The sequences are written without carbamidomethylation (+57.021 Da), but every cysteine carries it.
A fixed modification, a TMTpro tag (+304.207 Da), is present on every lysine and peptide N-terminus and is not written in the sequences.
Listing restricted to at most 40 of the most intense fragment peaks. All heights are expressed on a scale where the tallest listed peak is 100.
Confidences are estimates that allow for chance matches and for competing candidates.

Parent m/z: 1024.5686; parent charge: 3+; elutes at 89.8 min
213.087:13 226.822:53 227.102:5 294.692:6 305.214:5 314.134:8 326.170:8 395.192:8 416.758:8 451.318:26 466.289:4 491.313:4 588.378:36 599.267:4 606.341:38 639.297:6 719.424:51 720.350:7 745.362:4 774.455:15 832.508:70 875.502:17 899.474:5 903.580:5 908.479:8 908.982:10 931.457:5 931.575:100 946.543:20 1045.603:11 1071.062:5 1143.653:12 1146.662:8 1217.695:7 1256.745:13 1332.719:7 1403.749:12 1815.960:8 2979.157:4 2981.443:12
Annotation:
y1 +K: 451.318
y2 +H: 588.378
y2++: 294.692
y3 +W: 774.455
y4 +T: 875.502
y5 +A: 946.543
y6 +V: 1045.603
y7 +T: 1146.662
y8 +A: 1217.695
y9 +D: 1332.719
y10 +A: 1403.749
y14: 1815.960
y14++: 908.479
y17++ +PDL: 1071.062
b2 +SV: 491.313
b3 +D: 606.341
b4 +I: 719.424
b5 +L: 832.508
b6 +V: 931.575
b8 +PD: 1143.653
b9 +L: 1256.745
y14-H2O++: 899.474
a6: 903.580
internal-PD: 213.087
internal-PE: 227.102
internal-PES: 314.134
internal-PDL: 326.170
internal-PESVAD: 599.267
internal-PDLPES: 639.297
whole tag: 305.214
y14++ iso1: 908.982
Assignment: SVDILVPDLPESVADATVATWHK
Match confidence: firm, 99%
Mods: only the fixed ones; Elemental formula: C127[13C]14H225N29[15N]4O42; Matched intensity: 84%; Bond coverage: 17 of 22; Residues whose order the peaks leave open: S1-V2, P7-D8, P10-V13

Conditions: The digestion used trypsin. The data come from Orbitrap Fusion Lumos.